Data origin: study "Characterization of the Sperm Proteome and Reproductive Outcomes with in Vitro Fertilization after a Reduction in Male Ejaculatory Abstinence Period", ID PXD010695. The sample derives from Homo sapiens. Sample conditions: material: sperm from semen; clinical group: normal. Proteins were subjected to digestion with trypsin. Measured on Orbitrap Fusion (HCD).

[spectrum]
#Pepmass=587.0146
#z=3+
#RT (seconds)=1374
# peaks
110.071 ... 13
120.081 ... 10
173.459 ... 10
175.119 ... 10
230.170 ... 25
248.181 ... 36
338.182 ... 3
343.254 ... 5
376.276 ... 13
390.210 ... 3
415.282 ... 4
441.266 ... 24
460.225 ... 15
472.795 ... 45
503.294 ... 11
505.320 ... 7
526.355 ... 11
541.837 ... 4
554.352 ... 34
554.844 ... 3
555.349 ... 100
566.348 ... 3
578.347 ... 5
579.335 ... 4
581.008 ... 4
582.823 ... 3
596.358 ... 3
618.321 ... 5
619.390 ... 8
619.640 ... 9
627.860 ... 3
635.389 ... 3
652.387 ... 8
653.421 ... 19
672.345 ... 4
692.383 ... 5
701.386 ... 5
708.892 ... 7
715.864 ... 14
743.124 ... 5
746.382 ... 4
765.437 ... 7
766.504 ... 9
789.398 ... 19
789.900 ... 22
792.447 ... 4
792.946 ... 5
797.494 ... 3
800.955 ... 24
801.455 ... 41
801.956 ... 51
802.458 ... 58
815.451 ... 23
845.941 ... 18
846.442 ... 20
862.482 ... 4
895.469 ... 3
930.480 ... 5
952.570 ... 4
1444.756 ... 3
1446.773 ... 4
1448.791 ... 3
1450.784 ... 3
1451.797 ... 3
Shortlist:
- (tmt)-IK(tmt)EDYFEK(tmt) (confident)
PTMs: a TMT 6/10/11-plex tag on the N-terminus, a TMT 6/10/11-plex tag on K2 and a TMT 6/10/11-plex tag on K8
Calculated monoisotopic mass: 1758.0172 Da
Cleavages seen: 6 of 7
Species: Homo sapiens
Observed mass: 1758.022 Da
Order taken from the database: K2-E3
Assigned peaks: 120.081 immonium F | 230.170 cleaved tag | 343.254 b1 | 376.276 y1 | 415.282 b3(2+) | 472.795 b4(2+) | 505.320 y2 | 581.008 precursor-H2O(3+) | 627.860 b6(2+) | 652.387 y3 | 692.383 b7(2+) | 708.892 y7(2+) | 815.451 y4 | 930.480 y5